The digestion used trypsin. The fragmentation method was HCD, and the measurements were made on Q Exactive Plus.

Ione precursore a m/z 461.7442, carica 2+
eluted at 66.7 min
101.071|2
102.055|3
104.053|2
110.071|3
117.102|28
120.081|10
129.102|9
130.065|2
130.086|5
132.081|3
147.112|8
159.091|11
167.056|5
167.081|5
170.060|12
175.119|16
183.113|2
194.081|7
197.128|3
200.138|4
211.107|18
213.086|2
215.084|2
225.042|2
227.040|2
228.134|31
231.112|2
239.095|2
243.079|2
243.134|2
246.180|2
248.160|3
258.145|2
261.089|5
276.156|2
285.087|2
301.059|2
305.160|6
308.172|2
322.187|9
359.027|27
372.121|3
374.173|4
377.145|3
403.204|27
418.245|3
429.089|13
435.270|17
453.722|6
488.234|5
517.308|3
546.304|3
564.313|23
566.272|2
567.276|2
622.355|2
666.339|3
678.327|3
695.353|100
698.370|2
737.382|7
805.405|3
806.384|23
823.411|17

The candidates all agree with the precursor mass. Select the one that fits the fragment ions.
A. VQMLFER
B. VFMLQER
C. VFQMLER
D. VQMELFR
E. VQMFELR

Candidate D. Number of matched b and y ions: 5 for A, 2 for B, 2 for C, 7 for D and 5 for E.

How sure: almost certain
Peak assignments: y5 = 695.353 | b2 = 228.134 | y6-18^2+ = 403.204 | y6-17 = 806.384 | y4 = 564.313 | b2-17 = 211.107 | y6 = 823.411 | y3 = 435.270 | y1 = 175.119 | immonium F = 120.081 | y2 = 322.187 | y2-17 = 305.160 | ME internal = 261.089 | a2 = 200.138 | MEL internal = 374.173 | y3-17 = 418.245 | immonium E = 102.055 | y6-18 = 805.405 | y4-18 = 546.304 | y5-17 = 678.327 | ME-18 internal = 243.079 | immonium M = 104.053 | immonium Q = 101.071 | EL internal = 243.134